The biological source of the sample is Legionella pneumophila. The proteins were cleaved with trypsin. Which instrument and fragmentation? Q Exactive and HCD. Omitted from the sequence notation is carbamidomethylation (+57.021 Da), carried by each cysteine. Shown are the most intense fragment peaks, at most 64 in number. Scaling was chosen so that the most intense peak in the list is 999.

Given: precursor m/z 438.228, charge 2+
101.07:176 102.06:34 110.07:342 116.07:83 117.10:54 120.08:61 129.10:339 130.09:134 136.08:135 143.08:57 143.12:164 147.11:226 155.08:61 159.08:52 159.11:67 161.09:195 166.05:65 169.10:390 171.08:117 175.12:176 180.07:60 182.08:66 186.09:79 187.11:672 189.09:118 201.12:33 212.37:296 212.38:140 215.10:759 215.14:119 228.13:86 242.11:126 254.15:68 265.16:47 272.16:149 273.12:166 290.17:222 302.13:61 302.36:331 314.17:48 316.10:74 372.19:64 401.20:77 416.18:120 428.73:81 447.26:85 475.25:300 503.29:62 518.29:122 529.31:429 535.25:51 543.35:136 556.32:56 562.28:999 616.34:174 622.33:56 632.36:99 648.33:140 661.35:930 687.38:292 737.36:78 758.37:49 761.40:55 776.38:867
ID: VDVSGQE(me)K, 90%
Mods: methylation on E7 | Formula: C36H62N10O15 | Share of listed intensity explained: 54% | Bond coverage: 6 of 7 | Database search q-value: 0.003 | Taxon: Legionella pneumophila | Observed mass: 874.441 Da | Order taken from the database: G5-Q6
Ion assignments: Imm-Q 101.07; y1-H2O 129.10; y1-NH3 130.09; y1 147.11; int(GQ) 186.09; a2 187.11; b2 215.10; y2-H2O 272.16; int(SGQ) 273.12; y2 290.17; int(DVS) 302.13; b3 314.17; int(VSGQ) 372.19; b4 401.20; int(SGQE(me)) 416.18; y4 475.25; y5 562.28; y6 661.35; y7-H2O 758.37; y7 776.38